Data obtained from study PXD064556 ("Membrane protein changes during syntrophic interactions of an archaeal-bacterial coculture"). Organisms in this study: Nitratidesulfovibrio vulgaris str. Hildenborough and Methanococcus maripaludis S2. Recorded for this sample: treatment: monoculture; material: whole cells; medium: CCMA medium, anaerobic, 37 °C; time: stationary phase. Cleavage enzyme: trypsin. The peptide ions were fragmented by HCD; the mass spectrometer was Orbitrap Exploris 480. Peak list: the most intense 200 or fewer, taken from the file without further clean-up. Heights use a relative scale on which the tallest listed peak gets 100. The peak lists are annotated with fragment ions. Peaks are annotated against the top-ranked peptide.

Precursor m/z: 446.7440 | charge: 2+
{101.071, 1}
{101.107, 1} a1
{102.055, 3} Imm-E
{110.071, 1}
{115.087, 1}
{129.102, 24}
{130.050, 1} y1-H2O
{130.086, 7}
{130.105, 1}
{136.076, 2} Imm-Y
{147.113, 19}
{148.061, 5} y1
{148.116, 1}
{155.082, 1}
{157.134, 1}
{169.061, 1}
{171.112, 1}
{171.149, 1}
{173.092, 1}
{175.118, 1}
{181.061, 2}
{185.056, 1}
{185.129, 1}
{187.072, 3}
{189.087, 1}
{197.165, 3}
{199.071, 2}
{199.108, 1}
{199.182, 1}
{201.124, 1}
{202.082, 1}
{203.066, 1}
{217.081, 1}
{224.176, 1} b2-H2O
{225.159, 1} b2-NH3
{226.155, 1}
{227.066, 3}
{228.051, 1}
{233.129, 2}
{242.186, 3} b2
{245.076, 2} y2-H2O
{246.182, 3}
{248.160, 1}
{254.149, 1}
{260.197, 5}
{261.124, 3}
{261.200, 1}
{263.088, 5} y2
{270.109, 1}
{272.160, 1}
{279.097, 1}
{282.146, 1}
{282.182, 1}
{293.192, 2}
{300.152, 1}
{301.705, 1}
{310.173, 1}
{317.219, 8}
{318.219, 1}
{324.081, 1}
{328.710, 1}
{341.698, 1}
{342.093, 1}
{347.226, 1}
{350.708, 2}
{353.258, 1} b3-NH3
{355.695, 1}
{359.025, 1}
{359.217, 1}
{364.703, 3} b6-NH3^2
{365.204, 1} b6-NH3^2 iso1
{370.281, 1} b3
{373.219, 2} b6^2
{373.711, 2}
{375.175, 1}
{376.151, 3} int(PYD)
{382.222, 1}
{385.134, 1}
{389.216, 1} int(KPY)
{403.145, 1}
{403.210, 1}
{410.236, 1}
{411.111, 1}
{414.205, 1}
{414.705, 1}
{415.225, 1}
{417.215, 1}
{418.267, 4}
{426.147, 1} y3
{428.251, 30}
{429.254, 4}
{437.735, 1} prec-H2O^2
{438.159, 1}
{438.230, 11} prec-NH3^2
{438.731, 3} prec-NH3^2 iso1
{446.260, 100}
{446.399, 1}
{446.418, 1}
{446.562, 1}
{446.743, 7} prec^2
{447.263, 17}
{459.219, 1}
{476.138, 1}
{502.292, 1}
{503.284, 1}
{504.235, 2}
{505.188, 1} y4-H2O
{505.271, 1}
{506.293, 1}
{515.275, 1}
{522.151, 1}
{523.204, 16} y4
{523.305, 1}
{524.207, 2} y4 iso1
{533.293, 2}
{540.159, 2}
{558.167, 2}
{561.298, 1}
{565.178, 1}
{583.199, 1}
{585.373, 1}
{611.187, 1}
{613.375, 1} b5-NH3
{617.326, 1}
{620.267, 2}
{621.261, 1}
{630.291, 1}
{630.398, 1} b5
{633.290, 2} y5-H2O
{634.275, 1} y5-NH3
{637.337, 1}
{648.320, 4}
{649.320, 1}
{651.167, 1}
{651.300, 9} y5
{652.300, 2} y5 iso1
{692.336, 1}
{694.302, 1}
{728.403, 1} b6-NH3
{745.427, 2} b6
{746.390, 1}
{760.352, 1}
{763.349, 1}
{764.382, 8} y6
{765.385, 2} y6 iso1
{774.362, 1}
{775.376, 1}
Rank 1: KIKPYDE
Certainty: 0.99
Formula: C41H65N9O13
Precursor mass error: +3.7 ppm
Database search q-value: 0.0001
Protein match: Uncharacterized protein (MMP0881, Q6LYV6)
Taxon: Methanococcus maripaludis
Neutral mass: 891.473 Da